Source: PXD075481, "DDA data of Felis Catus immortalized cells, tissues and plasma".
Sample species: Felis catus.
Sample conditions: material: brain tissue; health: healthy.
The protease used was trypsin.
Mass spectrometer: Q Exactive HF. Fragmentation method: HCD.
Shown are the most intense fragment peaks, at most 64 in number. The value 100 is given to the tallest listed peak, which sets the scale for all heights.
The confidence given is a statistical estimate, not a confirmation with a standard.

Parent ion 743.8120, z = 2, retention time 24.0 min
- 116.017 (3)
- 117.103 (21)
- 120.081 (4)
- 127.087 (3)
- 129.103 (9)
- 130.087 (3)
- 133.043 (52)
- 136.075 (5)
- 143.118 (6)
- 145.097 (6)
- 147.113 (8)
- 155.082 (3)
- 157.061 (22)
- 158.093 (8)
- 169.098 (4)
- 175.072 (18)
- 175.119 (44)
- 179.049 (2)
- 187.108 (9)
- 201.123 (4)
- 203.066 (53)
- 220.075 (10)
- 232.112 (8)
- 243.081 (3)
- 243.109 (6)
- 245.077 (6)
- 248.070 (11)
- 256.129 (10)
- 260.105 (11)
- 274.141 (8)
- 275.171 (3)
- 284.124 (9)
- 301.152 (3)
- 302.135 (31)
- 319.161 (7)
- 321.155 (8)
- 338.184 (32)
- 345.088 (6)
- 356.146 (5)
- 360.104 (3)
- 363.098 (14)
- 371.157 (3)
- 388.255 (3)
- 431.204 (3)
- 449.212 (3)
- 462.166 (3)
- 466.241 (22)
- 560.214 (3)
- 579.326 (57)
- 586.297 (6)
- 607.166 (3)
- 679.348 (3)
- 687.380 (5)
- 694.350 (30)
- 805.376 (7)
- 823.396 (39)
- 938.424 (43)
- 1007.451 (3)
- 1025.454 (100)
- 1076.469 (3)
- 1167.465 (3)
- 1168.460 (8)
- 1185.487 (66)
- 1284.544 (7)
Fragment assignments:
m/z 1025.45: y8
m/z 1185.49: y9
m/z 579.33: y4
m/z 203.07: b2
m/z 133.04: imm(C(cam))
m/z 175.12: y1
m/z 938.42: y7
m/z 823.40: y6
m/z 338.18: y2
m/z 302.14: b3
m/z 694.35: y5
m/z 466.24: y3
m/z 175.07: a2
m/z 363.10: C[+57.0215]SD internal
m/z 260.11: VC[+57.0215] internal
m/z 248.07: C[+57.0215]S internal
m/z 220.08: C[+57.0215]S-CO internal
m/z 284.12: b3-H2O
m/z 274.14: a3
m/z 158.09: y1-NH3
m/z 232.11: VC[+57.0215]-CO internal
m/z 1168.46: y9-NH3
m/z 321.16: y2-NH3
m/z 1284.54: y10
m/z 245.08: DE internal
m/z 345.09: C[+57.0215]SD-H2O internal
m/z 136.08: imm(Y)
m/z 360.10: DED internal
m/z 449.21: y3-NH3
m/z 1007.45: y8-H2O
m/z 1167.47: y9-H2O
m/z 462.17: b4
Best match: SDVC[+57.0215]SDEDLQYR, 99%
Theoretical neutral mass: 1485.6042 Da
Precursor error: +3.5 ppm
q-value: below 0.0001
Organism: Felis catus
Order not fixed by the main ion series: S1-D2